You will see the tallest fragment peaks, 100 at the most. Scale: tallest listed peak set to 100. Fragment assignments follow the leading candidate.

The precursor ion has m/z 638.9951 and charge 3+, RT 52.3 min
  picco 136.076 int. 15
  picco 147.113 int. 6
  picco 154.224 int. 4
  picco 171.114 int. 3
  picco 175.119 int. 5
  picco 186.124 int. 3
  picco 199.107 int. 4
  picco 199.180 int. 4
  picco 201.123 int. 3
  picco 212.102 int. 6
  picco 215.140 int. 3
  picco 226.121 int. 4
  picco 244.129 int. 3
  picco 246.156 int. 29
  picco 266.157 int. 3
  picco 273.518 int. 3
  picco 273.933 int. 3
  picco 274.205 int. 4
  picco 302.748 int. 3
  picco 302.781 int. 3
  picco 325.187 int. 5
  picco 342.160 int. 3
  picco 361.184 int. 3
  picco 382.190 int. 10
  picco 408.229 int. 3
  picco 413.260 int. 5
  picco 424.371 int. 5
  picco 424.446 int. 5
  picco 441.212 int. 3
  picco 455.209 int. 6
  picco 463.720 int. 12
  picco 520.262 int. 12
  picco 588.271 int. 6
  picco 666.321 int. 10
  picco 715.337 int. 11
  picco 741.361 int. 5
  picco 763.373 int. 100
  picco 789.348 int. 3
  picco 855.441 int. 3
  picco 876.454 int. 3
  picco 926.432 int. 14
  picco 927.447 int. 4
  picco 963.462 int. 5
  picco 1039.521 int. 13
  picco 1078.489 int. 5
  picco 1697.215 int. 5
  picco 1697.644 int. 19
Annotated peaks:
y7	763.373
y2	246.156
b9	926.432
b10	1039.521
b9²⁺	463.720
b10²⁺	520.262
b7	715.337
y7²⁺	382.190
y6	666.321
NP internal	212.102
b9-NH3²⁺	455.209
y1	175.119
PNL internal	325.187
y3	361.184
y8	876.454
Interpretation: GAGTK[+57.0215]ENPNLIPSAFDAR (25%); or [+57.0215]-GAGTKENPNLIPSAFDAR (10%)
Neutral mass: 1913.963 Da

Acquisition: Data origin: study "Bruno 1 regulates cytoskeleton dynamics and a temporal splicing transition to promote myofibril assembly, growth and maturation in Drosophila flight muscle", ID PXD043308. Species sampled: Drosophila melanogaster. Digestion enzyme: trypsin. The peptide ions were fragmented by HCD; the mass spectrometer was Q Exactive HF.